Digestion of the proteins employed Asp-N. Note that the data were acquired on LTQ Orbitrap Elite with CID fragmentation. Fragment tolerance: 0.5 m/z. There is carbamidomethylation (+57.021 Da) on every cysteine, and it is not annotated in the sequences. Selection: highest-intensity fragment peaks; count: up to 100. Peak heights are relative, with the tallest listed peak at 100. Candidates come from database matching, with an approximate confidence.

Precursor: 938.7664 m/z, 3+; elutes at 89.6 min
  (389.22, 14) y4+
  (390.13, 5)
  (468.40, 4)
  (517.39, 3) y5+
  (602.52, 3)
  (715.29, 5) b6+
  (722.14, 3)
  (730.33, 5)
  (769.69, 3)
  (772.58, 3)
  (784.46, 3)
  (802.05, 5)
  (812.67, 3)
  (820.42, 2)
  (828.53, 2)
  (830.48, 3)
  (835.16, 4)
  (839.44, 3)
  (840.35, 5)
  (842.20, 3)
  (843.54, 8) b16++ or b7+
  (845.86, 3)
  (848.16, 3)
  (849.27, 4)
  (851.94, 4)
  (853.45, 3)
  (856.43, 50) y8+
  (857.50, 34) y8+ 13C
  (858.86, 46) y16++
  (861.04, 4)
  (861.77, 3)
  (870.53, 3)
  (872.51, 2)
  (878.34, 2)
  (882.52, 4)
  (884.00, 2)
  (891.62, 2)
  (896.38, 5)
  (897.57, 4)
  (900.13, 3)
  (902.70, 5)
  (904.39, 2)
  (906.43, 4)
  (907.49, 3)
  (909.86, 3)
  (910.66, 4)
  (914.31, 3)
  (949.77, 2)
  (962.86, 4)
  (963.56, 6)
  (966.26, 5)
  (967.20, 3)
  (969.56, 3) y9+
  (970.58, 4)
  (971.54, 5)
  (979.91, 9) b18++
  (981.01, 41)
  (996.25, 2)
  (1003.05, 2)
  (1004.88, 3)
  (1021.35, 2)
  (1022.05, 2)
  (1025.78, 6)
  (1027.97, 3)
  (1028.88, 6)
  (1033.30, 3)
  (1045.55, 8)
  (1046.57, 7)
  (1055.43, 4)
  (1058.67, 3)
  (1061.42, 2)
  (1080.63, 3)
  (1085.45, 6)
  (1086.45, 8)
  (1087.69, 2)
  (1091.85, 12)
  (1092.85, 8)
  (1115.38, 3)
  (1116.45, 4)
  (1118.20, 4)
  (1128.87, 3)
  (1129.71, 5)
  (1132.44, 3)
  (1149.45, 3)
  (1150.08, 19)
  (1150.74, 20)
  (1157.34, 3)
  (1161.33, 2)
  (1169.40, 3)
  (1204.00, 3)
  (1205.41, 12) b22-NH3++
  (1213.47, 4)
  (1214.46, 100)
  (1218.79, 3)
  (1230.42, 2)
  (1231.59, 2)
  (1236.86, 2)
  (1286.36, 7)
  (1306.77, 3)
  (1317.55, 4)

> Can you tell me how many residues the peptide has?
It has 26 residues.

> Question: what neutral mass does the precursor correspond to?
(m/z − 1.00728) × 3 = 2813.277 Da.

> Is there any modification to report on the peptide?
Modifications to report: none.

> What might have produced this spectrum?
DEPEDEKAPSMGAKSLCIPLEQPSGE (high, 99%)

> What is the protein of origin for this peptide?
Putative proline--tRNA ligase C19C7.06 (prs1, O60155), residues 664 to 689.